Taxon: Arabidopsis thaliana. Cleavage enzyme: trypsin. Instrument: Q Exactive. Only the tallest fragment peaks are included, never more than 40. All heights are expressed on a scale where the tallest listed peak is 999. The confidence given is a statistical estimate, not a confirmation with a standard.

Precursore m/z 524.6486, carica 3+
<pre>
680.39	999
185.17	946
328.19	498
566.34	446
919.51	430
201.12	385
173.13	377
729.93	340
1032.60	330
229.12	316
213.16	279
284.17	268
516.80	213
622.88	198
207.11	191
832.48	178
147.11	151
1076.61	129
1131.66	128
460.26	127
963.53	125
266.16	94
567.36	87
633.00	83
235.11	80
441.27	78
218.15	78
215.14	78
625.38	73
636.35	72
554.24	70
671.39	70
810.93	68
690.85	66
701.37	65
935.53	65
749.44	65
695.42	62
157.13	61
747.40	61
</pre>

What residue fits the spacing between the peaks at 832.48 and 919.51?
Gap 87.03: serine (S), residue mass 87.03.

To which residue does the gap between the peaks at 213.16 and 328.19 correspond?
The step is 115.03; aspartate (D) has residue mass 115.03 and matches it.

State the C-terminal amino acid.
Lysine, i.e. K.

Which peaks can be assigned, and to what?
[(147.11, "y1 +K"), (284.17, "y2 +H"), (567.36, "y5 +GII"), (695.42, "y6 +Q"), (832.48, "y7 +H"), (919.51, "y8 +S"), (460.26, "y8^2"), (1032.60, "y9 +L"), (516.80, "y9^2"), (1131.66, "y10 +V"), (566.34, "y10^2"), (622.88, "y11^2 +I"), (680.39, "y12^2 +D"), (729.93, "y13^2 +V"), (213.16, "b2 +IV"), (328.19, "b3 +D"), (441.27, "b4 +I"), (266.16, "y2-18"), (671.39, "y12-18^2"), (185.17, "a2"), (173.13, "internal-LS-28"), (201.12, "internal-LS"), (229.12, "internal-DI")]

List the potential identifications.
IVDIVLSHQGIIHK (very high)

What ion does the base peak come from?
m/z 680.39 is identified as y12^2, representing the last 12 residues (DIVLSHQGIIHK), charge 2+.

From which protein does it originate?
Acetyl-CoA carboxylase 2 (ACC2, F4I1L3), residues 1044 to 1057 (other genes whose proteins hold it: 4).

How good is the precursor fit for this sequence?
The calculated m/z is 524.6471, so the error is +2.8 ppm.